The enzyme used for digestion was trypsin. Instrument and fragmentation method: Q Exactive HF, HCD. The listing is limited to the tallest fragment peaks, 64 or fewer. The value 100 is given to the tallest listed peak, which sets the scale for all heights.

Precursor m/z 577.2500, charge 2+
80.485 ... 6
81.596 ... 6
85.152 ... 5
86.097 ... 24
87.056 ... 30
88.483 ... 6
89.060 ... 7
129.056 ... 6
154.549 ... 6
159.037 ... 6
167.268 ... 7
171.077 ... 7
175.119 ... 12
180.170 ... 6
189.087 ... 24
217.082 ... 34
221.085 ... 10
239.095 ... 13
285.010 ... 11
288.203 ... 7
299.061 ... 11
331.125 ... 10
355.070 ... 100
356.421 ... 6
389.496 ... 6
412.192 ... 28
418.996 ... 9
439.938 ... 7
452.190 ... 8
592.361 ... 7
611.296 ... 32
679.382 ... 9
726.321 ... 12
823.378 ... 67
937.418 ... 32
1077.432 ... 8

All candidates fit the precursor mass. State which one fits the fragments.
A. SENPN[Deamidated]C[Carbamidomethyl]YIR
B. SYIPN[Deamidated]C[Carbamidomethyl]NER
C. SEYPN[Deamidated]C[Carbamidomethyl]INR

Answer: A

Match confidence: secure
Fragment assignments:
| m/z | ion |
|---|---|
| 823.38 | y6 |
| 217.08 | b2 |
| 611.30 | y4 |
| 937.42 | y7 |
| 87.06 | immonium N |
| 412.19 | y6^2+ |
| 86.10 | immonium L/I |
| 189.09 | a2 |
| 175.12 | y1 |
| 726.32 | y5 |
| 331.13 | b3 |
| 288.20 | y2 |